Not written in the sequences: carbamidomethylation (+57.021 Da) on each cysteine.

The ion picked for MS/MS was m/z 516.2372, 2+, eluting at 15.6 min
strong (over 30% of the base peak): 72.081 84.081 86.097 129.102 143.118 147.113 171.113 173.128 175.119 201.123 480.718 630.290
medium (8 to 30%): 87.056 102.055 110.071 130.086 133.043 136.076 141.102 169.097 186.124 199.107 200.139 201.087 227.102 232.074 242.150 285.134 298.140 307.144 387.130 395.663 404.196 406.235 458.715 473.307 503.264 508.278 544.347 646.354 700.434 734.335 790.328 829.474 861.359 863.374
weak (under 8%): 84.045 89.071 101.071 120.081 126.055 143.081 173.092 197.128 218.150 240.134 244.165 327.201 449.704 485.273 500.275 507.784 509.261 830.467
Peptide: APEACPVCK
Assignment confidence: 99%
Formula: C42H70N12O14S2 | Intensity explained: 35% | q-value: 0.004 | Observed mass: 1030.460 Da | Order not fixed by the main ion series: A4-C5, P6-V7
Annotated peaks: 147.11 y1; 307.14 y2; 503.26 y4; 734.34 y6; 863.37 y7; 480.72 y8(2+); 169.10 b2; 298.14 b3; 129.10 y1-18; 130.09 y1-17; 141.10 a2; 72.08 Imm-V; 84.05 Imm-E-18; 84.08 Imm-K-17; 102.06 Imm-E; 133.04 Imm-C(cam)

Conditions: Protease: trypsin.